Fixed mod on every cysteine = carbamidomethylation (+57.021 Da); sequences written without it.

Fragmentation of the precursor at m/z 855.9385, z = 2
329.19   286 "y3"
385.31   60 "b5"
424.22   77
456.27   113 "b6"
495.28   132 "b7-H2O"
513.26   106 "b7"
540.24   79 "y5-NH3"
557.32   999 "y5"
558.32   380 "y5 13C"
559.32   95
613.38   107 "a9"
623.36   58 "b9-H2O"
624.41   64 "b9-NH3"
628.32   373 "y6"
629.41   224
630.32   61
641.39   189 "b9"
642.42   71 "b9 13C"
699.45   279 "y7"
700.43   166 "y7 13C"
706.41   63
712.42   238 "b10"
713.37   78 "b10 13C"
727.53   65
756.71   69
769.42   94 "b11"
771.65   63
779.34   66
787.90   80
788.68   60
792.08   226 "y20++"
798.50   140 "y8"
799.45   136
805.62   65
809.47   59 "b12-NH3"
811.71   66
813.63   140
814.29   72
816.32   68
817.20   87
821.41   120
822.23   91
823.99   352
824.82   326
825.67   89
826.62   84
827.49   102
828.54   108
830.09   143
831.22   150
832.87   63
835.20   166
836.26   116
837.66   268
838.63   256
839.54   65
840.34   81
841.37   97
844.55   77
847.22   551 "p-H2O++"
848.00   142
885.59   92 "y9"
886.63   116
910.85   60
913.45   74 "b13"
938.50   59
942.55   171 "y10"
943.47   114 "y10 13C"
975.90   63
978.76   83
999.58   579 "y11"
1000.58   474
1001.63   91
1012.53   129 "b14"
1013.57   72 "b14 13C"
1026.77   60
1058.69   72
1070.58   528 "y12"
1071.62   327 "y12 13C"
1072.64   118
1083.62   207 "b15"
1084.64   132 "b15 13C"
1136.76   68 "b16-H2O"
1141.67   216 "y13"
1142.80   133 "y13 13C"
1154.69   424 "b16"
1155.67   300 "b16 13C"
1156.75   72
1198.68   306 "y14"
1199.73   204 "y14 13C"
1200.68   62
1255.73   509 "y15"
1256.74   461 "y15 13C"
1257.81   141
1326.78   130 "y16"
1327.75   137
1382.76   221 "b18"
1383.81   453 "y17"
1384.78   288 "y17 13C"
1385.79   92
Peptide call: KAGAGAGGAAGGSVAAPMPGR
Conf.: 0.99
Chemical formula: C70H119N25O23S; Mass error: -0.4 ppm; Backbone bonds with an ion: 15 of 20; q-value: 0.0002; Protein: Uncharacterized protein (CHLRE_06g278098v5, A0A2K3DNT9); Protein positions: 688-708; Organism: Chlamydomonas reinhardtii; Precursor neutral mass: 1709.862 Da; Residues the ladder does not order: A2-A4, P17-M18, P19-R21

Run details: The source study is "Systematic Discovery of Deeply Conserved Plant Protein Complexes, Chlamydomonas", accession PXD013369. The material is from Chlamydomonas reinhardtii. The proteins had been digested by trypsin. The fragment scans are low resolution (about ±0.5 m/z).